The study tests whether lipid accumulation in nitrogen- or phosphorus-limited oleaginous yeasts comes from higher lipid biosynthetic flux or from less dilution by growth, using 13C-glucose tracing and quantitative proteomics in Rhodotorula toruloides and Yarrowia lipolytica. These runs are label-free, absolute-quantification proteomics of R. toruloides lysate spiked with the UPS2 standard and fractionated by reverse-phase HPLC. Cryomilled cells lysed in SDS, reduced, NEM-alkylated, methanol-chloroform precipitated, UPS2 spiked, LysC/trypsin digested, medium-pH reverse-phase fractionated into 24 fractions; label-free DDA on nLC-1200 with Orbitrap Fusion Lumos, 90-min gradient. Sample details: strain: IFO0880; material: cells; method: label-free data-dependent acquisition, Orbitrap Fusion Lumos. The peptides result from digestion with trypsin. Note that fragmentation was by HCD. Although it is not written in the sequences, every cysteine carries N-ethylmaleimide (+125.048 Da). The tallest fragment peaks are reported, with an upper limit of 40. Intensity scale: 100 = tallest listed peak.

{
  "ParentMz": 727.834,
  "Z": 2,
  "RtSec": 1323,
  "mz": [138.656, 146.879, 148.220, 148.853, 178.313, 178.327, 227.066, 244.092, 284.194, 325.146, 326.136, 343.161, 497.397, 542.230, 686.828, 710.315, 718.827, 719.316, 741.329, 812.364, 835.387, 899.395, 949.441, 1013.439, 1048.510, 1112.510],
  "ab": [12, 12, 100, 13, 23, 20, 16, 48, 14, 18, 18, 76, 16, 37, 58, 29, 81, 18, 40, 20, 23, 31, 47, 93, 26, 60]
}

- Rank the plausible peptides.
  QDVVNSAAQTM[Oxidation]M[Oxidation]K
How sure: 99%
Alternative assignments: -

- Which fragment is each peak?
  227.07 [b2-NH3] | 244.09 [b2] | 325.15 [b3-H2O] | 326.14 [b3-NH3] | 343.16 [b3] | 542.23 [y4] | 718.83 [precursor-H2O++] | 719.32 [precursor-NH3++] | 741.33 [y6] | 812.36 [y7] | 899.40 [y8] | 949.44 [y9-CH4SO] | 1013.44 [y9] | 1048.51 [y10-CH4SO] | 1112.51 [y10]

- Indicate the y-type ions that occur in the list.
  y4, y6, y7, y8, y9 and y10.

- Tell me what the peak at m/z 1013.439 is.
  Peak m/z 1013.439 -> y9: the last 9 residues (NSAAQTMMK), charge 1+.